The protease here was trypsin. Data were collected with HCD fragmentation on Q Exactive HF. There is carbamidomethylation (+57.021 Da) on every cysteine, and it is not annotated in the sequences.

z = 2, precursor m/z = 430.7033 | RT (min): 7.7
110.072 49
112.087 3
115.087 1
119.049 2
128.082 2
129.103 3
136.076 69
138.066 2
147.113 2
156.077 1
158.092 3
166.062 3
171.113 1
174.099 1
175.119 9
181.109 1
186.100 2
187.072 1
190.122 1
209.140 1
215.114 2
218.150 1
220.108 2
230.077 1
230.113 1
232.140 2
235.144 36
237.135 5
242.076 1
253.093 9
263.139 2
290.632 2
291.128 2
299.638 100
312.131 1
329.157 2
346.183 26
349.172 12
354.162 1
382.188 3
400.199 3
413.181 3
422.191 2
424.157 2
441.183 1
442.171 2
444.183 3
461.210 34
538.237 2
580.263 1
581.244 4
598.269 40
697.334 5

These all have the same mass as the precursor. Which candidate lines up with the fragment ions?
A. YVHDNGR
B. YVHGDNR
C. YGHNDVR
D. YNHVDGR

Answer: A

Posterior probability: 0.99
Peaks accounted for:
* 299.64 = y5++
* 136.08 = imm(Y)
* 110.07 = imm(H)
* 598.27 = y5
* 235.14 = a2
* 461.21 = y4
* 346.18 = y3
* 349.17 = y6++
* 253.09 = int(HD)
* 175.12 = y1
* 237.14 = int(VH)
* 697.33 = y6
* 581.24 = y5-NH3
* 400.20 = b3
* 382.19 = b3-H2O
* 158.09 = y1-NH3
* 112.09 = imm(R-NH3)
* 444.18 = y4-NH3
* 263.14 = b2
* 232.14 = y2
* 329.16 = y3-NH3
* 291.13 = y5-NH3++
* 290.63 = y5-H2O++
* 422.19 = p-NH3++
* 215.11 = y2-NH3
* 424.16 = int(HDNG)
* 209.14 = int(VH-CO)
* 580.26 = y5-H2O
* 230.08 = int(DN)